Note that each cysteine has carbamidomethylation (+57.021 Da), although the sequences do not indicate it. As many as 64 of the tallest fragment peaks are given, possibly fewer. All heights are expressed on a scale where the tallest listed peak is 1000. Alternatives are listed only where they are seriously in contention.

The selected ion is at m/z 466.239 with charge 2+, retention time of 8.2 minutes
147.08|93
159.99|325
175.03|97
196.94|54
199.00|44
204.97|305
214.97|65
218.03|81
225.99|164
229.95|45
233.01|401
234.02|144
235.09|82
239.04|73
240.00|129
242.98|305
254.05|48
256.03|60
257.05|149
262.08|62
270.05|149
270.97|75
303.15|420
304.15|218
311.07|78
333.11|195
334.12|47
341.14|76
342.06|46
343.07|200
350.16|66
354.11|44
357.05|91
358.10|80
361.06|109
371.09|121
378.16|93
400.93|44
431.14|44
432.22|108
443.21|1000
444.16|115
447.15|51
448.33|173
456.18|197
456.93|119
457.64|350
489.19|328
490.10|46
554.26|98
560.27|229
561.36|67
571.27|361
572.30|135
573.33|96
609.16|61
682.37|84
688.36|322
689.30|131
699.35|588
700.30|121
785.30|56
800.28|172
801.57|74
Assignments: y1+ (147.08), a2+ (204.97), b2-H2O+ (214.97), y2+ (218.03), b2+ (233.01), a3+ (333.11), b3-H2O+ (343.07), y6++ (350.16), b3+ (361.06), y4+ (443.21), y4+ isotope (444.16), b4+ (489.19), b4+ isotope (490.10), y5-NH3+ (554.26), y5+ (571.27), y5+ isotope (572.30), y6+ (699.35), y6+ isotope (700.30), b7+ (785.30), y7+ (800.28)
Sequences that fit:
1. MTQQPQAK, probability 99%
Monoisotopic mass: 930.4593 Da
Intensity explained: 45%
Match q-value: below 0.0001
Measured neutral mass: 930.463 Da
Order not fixed by the main ion series: P5-Q6

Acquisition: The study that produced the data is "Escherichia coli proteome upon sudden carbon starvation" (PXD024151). The biological source of the sample is Escherichia coli. The peptides result from digestion with trypsin. Note that the data were acquired on LTQ Orbitrap Elite with CID fragmentation. Fragments were measured at unit resolution, so match them within 0.5 m/z.